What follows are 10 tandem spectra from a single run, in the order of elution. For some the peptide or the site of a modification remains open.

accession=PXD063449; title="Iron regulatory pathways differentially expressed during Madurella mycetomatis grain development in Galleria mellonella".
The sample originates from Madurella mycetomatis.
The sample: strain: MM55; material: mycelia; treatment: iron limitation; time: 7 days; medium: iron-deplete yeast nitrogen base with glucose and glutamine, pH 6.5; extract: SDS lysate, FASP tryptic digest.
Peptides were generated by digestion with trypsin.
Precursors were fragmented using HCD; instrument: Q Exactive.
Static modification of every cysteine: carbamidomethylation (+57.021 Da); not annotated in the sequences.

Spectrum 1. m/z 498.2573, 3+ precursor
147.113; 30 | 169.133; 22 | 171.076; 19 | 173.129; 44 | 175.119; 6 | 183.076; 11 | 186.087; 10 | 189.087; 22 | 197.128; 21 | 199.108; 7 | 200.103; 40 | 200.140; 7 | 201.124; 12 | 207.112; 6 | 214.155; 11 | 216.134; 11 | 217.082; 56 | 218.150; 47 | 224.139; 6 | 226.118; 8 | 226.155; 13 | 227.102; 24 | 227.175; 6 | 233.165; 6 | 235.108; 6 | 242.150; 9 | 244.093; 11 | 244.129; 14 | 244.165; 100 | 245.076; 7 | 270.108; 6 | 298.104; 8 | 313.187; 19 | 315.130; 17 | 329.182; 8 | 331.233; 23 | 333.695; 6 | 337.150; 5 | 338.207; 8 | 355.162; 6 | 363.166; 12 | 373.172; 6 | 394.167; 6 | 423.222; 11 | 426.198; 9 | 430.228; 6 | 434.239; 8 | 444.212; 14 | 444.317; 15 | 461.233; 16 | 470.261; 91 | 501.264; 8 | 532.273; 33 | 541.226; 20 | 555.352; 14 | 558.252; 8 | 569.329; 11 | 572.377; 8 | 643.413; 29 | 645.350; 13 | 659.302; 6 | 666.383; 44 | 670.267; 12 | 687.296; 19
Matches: {"KDEANEYAQILAK": "99%"}
Bonds covered: 11 of 12; Peptide ends: one end was not made by the enzyme
Ions assigned:
147.113; 30 (y1) | 169.133; 22 (?) | 171.076; 19 (?) | 173.129; 44 (?) | 175.119; 6 (?) | 183.076; 11 (?) | 186.087; 10 (?) | 189.087; 22 (?) | 197.128; 21 (?) | 199.108; 7 (?) | 200.103; 40 (?) | 200.140; 7 (y2-18) | 201.124; 12 (y2-17) | 207.112; 6 (?) | 214.155; 11 (?) | 216.134; 11 (a2) | 217.082; 56 (?) | 218.150; 47 (y2) | 224.139; 6 (?) | 226.118; 8 (b2-18) | 226.155; 13 (?) | 227.102; 24 (b2-17) | 227.175; 6 (?) | 233.165; 6 (?) | 235.108; 6 (?) | 242.150; 9 (?) | 244.093; 11 (?) | 244.129; 14 (b2) | 244.165; 100 (?) | 245.076; 7 (?) | 270.108; 6 (?) | 298.104; 8 (?) | 313.187; 19 (int. AQI) | 315.130; 17 (int. EAN) | 329.182; 8 (?) | 331.233; 23 (y3) | 333.695; 6 (?) | 337.150; 5 (?) | 338.207; 8 (?) | 355.162; 6 (b3-18) | 363.166; 12 (int. YAQ) | 373.172; 6 (b3) | 394.167; 6 (?) | 423.222; 11 (?) | 426.198; 9 (b4-18) | 430.228; 6 (?) | 434.239; 8 (?) | 444.212; 14 (b4) | 444.317; 15 (y4) | 461.233; 16 (?) | 470.261; 91 (?) | 501.264; 8 (?) | 532.273; 33 (?) | 541.226; 20 (b5-17) | 555.352; 14 (y5-17) | 558.252; 8 (b5) | 569.329; 11 (?) | 572.377; 8 (y5) | 643.413; 29 (y6) | 645.350; 13 (?) | 659.302; 6 (a6) | 666.383; 44 (?) | 670.267; 12 (b6-17) | 687.296; 19 (b6)

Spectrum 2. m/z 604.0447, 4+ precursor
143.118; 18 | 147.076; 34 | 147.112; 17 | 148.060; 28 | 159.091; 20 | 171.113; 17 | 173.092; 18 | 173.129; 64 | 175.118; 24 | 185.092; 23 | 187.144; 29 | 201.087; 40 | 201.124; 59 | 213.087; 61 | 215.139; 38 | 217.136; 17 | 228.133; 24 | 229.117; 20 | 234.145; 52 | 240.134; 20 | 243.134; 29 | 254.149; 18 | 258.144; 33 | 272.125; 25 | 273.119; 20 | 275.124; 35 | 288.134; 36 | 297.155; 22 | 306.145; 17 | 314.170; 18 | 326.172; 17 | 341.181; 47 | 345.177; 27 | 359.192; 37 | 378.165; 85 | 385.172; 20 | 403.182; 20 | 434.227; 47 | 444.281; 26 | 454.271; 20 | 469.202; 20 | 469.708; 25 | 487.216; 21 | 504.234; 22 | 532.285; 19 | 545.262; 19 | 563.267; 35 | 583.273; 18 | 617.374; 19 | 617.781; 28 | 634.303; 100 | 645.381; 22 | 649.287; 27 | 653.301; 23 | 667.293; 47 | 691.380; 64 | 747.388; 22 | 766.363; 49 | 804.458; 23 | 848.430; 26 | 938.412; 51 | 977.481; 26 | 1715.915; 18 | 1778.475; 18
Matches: {"HHQTYVN(deam)GLNSALETIAEAESK": "90%"}
Bonds covered: 15 of 21
Ions assigned:
143.118; 18 (?) | 147.076; 34 (?) | 147.112; 17 (y1) | 148.060; 28 (?) | 159.091; 20 (?) | 171.113; 17 (?) | 173.092; 18 (y3-18(2+)) | 173.129; 64 (?) | 175.118; 24 (?) | 185.092; 23 (?) | 187.144; 29 (?) | 201.087; 40 (?) | 201.124; 59 (?) | 213.087; 61 (?) | 215.139; 38 (?) | 217.136; 17 (?) | 228.133; 24 (?) | 229.117; 20 (?) | 234.145; 52 (y2) | 240.134; 20 (?) | 243.134; 29 (?) | 254.149; 18 (?) | 258.144; 33 (?) | 272.125; 25 (int. VN(deam)G) | 273.119; 20 (int. NSA) | 275.124; 35 (b2) | 288.134; 36 (?) | 297.155; 22 (?) | 306.145; 17 (?) | 314.170; 18 (int. ALE) | 326.172; 17 (?) | 341.181; 47 (?) | 345.177; 27 (y3-18) | 359.192; 37 (?) | 378.165; 85 (int. YVN(deam)) | 385.172; 20 (b3-18) | 403.182; 20 (b3) | 434.227; 47 (y4) | 444.281; 26 (?) | 454.271; 20 (?) | 469.202; 20 (?) | 469.708; 25 (b8(2+)) | 487.216; 21 (?) | 504.234; 22 (b4) | 532.285; 19 (?) | 545.262; 19 (y5-18) | 563.267; 35 (y5) | 583.273; 18 (b10(2+)) | 617.374; 19 (?) | 617.781; 28 (b11-18(2+)) | 634.303; 100 (y6) | 645.381; 22 (?) | 649.287; 27 (b5-18) | 653.301; 23 (b12-18(2+)) | 667.293; 47 (b5) | 691.380; 64 (?) | 747.388; 22 (y7) | 766.363; 49 (b6) | 804.458; 23 (?) | 848.430; 26 (y8) | 938.412; 51 (b8) | 977.481; 26 (y9) | 1715.915; 18 (?) | 1778.475; 18 (?)

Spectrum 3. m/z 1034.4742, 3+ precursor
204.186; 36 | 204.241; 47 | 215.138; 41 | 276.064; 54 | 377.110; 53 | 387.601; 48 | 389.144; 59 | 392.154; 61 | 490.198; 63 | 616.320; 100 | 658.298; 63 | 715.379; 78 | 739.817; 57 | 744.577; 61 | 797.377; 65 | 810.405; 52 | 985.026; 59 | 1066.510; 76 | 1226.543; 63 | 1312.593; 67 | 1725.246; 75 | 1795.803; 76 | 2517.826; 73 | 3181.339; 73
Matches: {"ITCDLAPQQVHTFYEACGYMVAAQGNR selected as M+1": "60%", "anything else": "40%"}
Ions assigned:
204.186; 36 (?) | 204.241; 47 (?) | 215.138; 41 (b2) | 276.064; 54 (?) | 377.110; 53 (int. TCD) | 387.601; 48 (?) | 389.144; 59 (?) | 392.154; 61 (?) | 490.198; 63 (b4) | 616.320; 100 (y6) | 658.298; 63 (?) | 715.379; 78 (y7) | 739.817; 57 (?) | 744.577; 61 (?) | 797.377; 65 (?) | 810.405; 52 (?) | 985.026; 59 (?) | 1066.510; 76 (y10) | 1226.543; 63 (y11) | 1312.593; 67 (?) | 1725.246; 75 (?) | 1795.803; 76 (?) | 2517.826; 73 (?) | 3181.339; 73 (?)

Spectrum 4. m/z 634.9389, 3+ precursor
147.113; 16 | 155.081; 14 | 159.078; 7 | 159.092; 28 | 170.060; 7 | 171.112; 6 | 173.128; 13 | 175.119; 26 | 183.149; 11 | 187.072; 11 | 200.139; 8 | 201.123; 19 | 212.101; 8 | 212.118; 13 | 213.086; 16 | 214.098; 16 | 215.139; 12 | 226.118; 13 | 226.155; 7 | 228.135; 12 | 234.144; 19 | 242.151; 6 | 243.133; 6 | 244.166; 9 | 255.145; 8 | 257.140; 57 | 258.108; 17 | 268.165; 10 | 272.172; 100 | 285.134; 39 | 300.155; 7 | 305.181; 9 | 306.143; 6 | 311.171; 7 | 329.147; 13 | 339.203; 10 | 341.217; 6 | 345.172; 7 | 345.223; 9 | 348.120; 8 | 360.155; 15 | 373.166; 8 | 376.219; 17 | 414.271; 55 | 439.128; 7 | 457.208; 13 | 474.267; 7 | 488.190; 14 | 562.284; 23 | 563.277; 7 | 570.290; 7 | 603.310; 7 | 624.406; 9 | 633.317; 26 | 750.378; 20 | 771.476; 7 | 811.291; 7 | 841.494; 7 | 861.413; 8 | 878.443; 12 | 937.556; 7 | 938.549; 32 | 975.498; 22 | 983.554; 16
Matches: {"WWDYCLDTEAGEAASK selected as M+1": "99%"}
Bonds covered: 9 of 15
Ions assigned:
147.113; 16 (y1) | 155.081; 14 (?) | 159.078; 7 (?) | 159.092; 28 (imm W) | 170.060; 7 (?) | 171.112; 6 (?) | 173.128; 13 (?) | 175.119; 26 (?) | 183.149; 11 (?) | 187.072; 11 (?) | 200.139; 8 (?) | 201.123; 19 (?) | 212.101; 8 (?) | 212.118; 13 (?) | 213.086; 16 (?) | 214.098; 16 (?) | 215.139; 12 (?) | 226.118; 13 (?) | 226.155; 7 (?) | 228.135; 12 (?) | 234.144; 19 (y2) | 242.151; 6 (?) | 243.133; 6 (?) | 244.166; 9 (?) | 255.145; 8 (?) | 257.140; 57 (?) | 258.108; 17 (?) | 268.165; 10 (?) | 272.172; 100 (?) | 285.134; 39 (?) | 300.155; 7 (?) | 305.181; 9 (y3) | 306.143; 6 (?) | 311.171; 7 (?) | 329.147; 13 (?) | 339.203; 10 (?) | 341.217; 6 (?) | 345.172; 7 (a2) | 345.223; 9 (?) | 348.120; 8 (?) | 360.155; 15 (?) | 373.166; 8 (b2) | 376.219; 17 (y4) | 414.271; 55 (?) | 439.128; 7 (?) | 457.208; 13 (?) | 474.267; 7 (?) | 488.190; 14 (b3) | 562.284; 23 (y6) | 563.277; 7 (?) | 570.290; 7 (?) | 603.310; 7 (?) | 624.406; 9 (?) | 633.317; 26 (y7) | 750.378; 20 (?) | 771.476; 7 (?) | 811.291; 7 (b5) | 841.494; 7 (?) | 861.413; 8 (?) | 878.443; 12 (?) | 937.556; 7 (?) | 938.549; 32 (?) | 975.498; 22 (?) | 983.554; 16 (?)

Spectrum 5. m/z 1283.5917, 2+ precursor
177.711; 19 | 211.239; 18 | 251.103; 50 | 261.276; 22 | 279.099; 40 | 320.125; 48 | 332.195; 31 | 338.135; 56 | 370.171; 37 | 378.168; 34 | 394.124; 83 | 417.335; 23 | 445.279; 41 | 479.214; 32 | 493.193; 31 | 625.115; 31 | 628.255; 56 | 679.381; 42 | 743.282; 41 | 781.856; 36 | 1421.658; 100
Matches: {"SSYVDYDLVTPGNTEEDAYLNAK selected as M+2": "60%", "anything else": "40%"}
Ions assigned:
177.711; 19 (?) | 211.239; 18 (?) | 251.103; 50 (?) | 261.276; 22 (?) | 279.099; 40 (?) | 320.125; 48 (b3-18) | 332.195; 31 (y3) | 338.135; 56 (b3) | 370.171; 37 (int. TPGN) | 378.168; 34 (int. YVD) | 394.124; 83 (int. DYD) | 417.335; 23 (?) | 445.279; 41 (y4) | 479.214; 32 (?) | 493.193; 31 (int. VDYD) | 625.115; 31 (?) | 628.255; 56 (int. PGNTEE) | 679.381; 42 (y6) | 743.282; 41 (?) | 781.856; 36 (?) | 1421.658; 100 (y13)

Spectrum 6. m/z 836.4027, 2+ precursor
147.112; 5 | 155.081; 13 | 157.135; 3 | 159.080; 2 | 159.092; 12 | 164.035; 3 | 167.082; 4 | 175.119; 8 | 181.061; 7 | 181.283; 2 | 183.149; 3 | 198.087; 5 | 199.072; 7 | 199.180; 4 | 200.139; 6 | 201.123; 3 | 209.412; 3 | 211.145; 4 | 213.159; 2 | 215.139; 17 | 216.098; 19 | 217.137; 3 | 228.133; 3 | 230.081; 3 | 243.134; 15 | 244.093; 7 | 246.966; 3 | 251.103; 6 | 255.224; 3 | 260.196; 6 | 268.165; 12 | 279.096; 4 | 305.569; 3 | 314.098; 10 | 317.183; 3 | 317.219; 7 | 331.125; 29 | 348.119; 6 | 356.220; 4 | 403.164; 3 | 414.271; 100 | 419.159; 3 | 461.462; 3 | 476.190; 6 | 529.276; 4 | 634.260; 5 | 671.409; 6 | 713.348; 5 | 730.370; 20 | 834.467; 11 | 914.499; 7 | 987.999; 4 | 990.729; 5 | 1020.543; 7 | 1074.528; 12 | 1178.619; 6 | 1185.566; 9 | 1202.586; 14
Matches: {"SQDYSAWYGSIPGLK": "99%"}
Bonds covered: 10 of 14; Peptide ends: one end was not made by the enzyme
Ions assigned:
147.112; 5 (y1) | 155.081; 13 (int. PG) | 157.135; 3 (?) | 159.080; 2 (?) | 159.092; 12 (imm W) | 164.035; 3 (?) | 167.082; 4 (?) | 175.119; 8 (?) | 181.061; 7 (?) | 181.283; 2 (?) | 183.149; 3 (int. IP-28) | 198.087; 5 (b2-18) | 199.072; 7 (b2-17) | 199.180; 4 (?) | 200.139; 6 (?) | 201.123; 3 (int. SI) | 209.412; 3 (?) | 211.145; 4 (int. IP) | 213.159; 2 (?) | 215.139; 17 (?) | 216.098; 19 (b2) | 217.137; 3 (?) | 228.133; 3 (?) | 230.081; 3 (?) | 243.134; 15 (?) | 244.093; 7 (int. QD) | 246.966; 3 (?) | 251.103; 6 (int. YS) | 255.224; 3 (?) | 260.196; 6 (y2) | 268.165; 12 (int. IPG) | 279.096; 4 (int. DY) | 305.569; 3 (?) | 314.098; 10 (b3-17) | 317.183; 3 (?) | 317.219; 7 (y3) | 331.125; 29 (b3) | 348.119; 6 (?) | 356.220; 4 (?) | 403.164; 3 (?) | 414.271; 100 (y4) | 419.159; 3 (?) | 461.462; 3 (?) | 476.190; 6 (?) | 529.276; 4 (?) | 634.260; 5 (?) | 671.409; 6 (y7) | 713.348; 5 (?) | 730.370; 20 (?) | 834.467; 11 (y8) | 914.499; 7 (?) | 987.999; 4 (?) | 990.729; 5 (?) | 1020.543; 7 (y9) | 1074.528; 12 (?) | 1178.619; 6 (y11) | 1185.566; 9 (?) | 1202.586; 14 (?)

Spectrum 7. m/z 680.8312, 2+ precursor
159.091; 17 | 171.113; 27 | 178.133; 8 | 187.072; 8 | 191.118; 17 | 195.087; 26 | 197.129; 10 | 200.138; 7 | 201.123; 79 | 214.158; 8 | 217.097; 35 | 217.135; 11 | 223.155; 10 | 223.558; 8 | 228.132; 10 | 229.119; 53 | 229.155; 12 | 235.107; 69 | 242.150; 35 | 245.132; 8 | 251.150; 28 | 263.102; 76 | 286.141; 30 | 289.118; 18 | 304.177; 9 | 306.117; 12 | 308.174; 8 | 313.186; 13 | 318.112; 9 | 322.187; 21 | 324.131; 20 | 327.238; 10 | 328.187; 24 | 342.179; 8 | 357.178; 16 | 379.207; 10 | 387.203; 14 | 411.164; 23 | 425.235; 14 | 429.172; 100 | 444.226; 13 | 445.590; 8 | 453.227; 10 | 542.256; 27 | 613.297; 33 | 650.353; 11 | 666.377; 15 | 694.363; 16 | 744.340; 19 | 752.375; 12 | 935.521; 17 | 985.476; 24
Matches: {"FDLGALMALHGES": "99%"}
Bonds covered: 6 of 12; Peptide ends: one end was not made by the enzyme
Ions assigned:
159.091; 17 (?) | 171.113; 27 (?) | 178.133; 8 (?) | 187.072; 8 (?) | 191.118; 17 (?) | 195.087; 26 (?) | 197.129; 10 (?) | 200.138; 7 (?) | 201.123; 79 (?) | 214.158; 8 (?) | 217.097; 35 (?) | 217.135; 11 (?) | 223.155; 10 (?) | 223.558; 8 (?) | 228.132; 10 (?) | 229.119; 53 (?) | 229.155; 12 (?) | 235.107; 69 (a2) | 242.150; 35 (int. LGA) | 245.132; 8 (?) | 251.150; 28 (?) | 263.102; 76 (b2) | 286.141; 30 (int. DLG) | 289.118; 18 (?) | 304.177; 9 (?) | 306.117; 12 (int. HGE-18) | 308.174; 8 (int. LHG) | 313.186; 13 (?) | 318.112; 9 (?) | 322.187; 21 (int. ALH) | 324.131; 20 (int. HGE) | 327.238; 10 (?) | 328.187; 24 (?) | 342.179; 8 (?) | 357.178; 16 (int. DLGA) | 379.207; 10 (int. ALHG) | 387.203; 14 (int. ALMA) | 411.164; 23 (y4-18) | 425.235; 14 (?) | 429.172; 100 (y4) | 444.226; 13 (?) | 445.590; 8 (?) | 453.227; 10 (int. MALH) | 542.256; 27 (y5) | 613.297; 33 (y6) | 650.353; 11 (?) | 666.377; 15 (?) | 694.363; 16 (?) | 744.340; 19 (y7) | 752.375; 12 (?) | 935.521; 17 (?) | 985.476; 24 (y10)

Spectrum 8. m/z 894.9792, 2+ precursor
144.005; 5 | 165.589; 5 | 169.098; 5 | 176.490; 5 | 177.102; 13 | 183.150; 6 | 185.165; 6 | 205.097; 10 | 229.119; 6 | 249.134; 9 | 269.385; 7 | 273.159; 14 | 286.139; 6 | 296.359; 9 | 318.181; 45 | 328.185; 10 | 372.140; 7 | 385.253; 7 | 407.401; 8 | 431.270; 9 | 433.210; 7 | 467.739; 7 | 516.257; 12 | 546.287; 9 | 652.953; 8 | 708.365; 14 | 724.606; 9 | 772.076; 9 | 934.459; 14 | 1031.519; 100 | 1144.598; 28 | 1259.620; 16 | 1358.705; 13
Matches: {"GFIIVDLPPEEAVSFR": "99%"}
Bonds covered: 8 of 15; Peptide ends: one end was not made by the enzyme
Ions assigned:
144.005; 5 (?) | 165.589; 5 (?) | 169.098; 5 (?) | 176.490; 5 (?) | 177.102; 13 (a2) | 183.150; 6 (?) | 185.165; 6 (?) | 205.097; 10 (b2) | 229.119; 6 (int. DL) | 249.134; 9 (?) | 269.385; 7 (?) | 273.159; 14 (?) | 286.139; 6 (?) | 296.359; 9 (?) | 318.181; 45 (b3) | 328.185; 10 (int. IVD) | 372.140; 7 (?) | 385.253; 7 (?) | 407.401; 8 (?) | 431.270; 9 (b4) | 433.210; 7 (?) | 467.739; 7 (y8(2+)) | 516.257; 12 (y9(2+)) | 546.287; 9 (?) | 652.953; 8 (?) | 708.365; 14 (y6) | 724.606; 9 (?) | 772.076; 9 (?) | 934.459; 14 (y8) | 1031.519; 100 (y9) | 1144.598; 28 (y10) | 1259.620; 16 (y11) | 1358.705; 13 (y12)

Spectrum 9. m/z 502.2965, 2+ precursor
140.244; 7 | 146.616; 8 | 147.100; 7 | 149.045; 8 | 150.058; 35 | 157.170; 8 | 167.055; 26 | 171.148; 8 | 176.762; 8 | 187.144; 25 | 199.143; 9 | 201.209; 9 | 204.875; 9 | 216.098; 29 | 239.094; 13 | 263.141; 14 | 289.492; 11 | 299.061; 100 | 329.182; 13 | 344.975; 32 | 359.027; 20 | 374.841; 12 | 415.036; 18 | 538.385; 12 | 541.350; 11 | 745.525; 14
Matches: {"VVSQLLTLM": "60%", "anything else": "40%"}
Ions assigned:
140.244; 7 (?) | 146.616; 8 (?) | 147.100; 7 (?) | 149.045; 8 (?) | 150.058; 35 (y1) | 157.170; 8 (?) | 167.055; 26 (?) | 171.148; 8 (a2) | 176.762; 8 (?) | 187.144; 25 (?) | 199.143; 9 (b2) | 201.209; 9 (?) | 204.875; 9 (?) | 216.098; 29 (?) | 239.094; 13 (?) | 263.141; 14 (y2) | 289.492; 11 (?) | 299.061; 100 (?) | 329.182; 13 (?) | 344.975; 32 (?) | 359.027; 20 (?) | 374.841; 12 (?) | 415.036; 18 (?) | 538.385; 12 (?) | 541.350; 11 (?) | 745.525; 14 (?)

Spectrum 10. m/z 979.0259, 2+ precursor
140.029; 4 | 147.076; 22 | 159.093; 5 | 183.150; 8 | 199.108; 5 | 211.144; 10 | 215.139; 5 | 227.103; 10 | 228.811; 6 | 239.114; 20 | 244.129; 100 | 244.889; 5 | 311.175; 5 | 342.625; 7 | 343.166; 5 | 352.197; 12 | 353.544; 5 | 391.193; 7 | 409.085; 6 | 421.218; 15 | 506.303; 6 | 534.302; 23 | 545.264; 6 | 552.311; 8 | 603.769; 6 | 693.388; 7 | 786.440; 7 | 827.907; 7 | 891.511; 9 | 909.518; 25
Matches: {"THLSLPLFPTTTIGSFPQ": "90%"}
Bonds covered: 7 of 17; Peptide ends: one end was not made by the enzyme
Ions assigned:
140.029; 4 (?) | 147.076; 22 (y1) | 159.093; 5 (?) | 183.150; 8 (int. LP-28) | 199.108; 5 (int. PT) | 211.144; 10 (int. LP) | 215.139; 5 (int. TI) | 227.103; 10 (y2-17) | 228.811; 6 (?) | 239.114; 20 (b2) | 244.129; 100 (y2) | 244.889; 5 (?) | 311.175; 5 (?) | 342.625; 7 (?) | 343.166; 5 (?) | 352.197; 12 (b3) | 353.544; 5 (?) | 391.193; 7 (y3) | 409.085; 6 (?) | 421.218; 15 (b4-18) | 506.303; 6 (?) | 534.302; 23 (b5-18) | 545.264; 6 (?) | 552.311; 8 (b5) | 603.769; 6 (?) | 693.388; 7 (?) | 786.440; 7 (?) | 827.907; 7 (?) | 891.511; 9 (b8-18) | 909.518; 25 (b8)